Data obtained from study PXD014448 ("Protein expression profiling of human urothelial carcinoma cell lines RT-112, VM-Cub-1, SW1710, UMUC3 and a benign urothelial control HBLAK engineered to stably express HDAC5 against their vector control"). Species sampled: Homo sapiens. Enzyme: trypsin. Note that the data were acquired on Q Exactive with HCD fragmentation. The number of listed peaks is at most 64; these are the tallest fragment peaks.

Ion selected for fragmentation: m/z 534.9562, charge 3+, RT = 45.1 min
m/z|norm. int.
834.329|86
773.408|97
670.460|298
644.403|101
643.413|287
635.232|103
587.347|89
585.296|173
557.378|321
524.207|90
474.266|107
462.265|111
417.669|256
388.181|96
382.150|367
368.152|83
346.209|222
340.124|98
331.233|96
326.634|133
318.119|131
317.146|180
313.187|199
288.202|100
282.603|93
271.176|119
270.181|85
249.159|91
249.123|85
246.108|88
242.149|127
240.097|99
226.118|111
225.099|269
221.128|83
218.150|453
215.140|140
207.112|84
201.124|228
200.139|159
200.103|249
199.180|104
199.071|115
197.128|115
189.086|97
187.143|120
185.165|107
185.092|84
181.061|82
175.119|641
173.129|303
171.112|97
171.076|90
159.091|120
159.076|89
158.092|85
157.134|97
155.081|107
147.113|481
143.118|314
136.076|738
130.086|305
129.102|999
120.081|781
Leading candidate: HC(+57.02)HEAQAVLGVLLR (0.99)
Modified residues: carbamidomethylation on C2
Molecular formula: C69H115N23O19S
Monoisotopic mass: 1601.8460 Da
Matched intensity: 22%
Bond coverage: 8 of 13
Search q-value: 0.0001
Protein match: Transducin beta-like protein 3 (TBL3, Q12788)
Neutral mass: 1601.847 Da
Residues whose order the peaks leave open: H1-E4, G10-L12
Peak annotations:
158.09: y1-NH3
175.12: y1
270.18: int(VLG)
271.18: y2-NH3
282.60: b4^2+
288.20: y2
318.12: b5^2+
382.15: b6^2+
417.67: b7^2+
557.38: y5
635.23: b5
670.46: y6
834.33: b7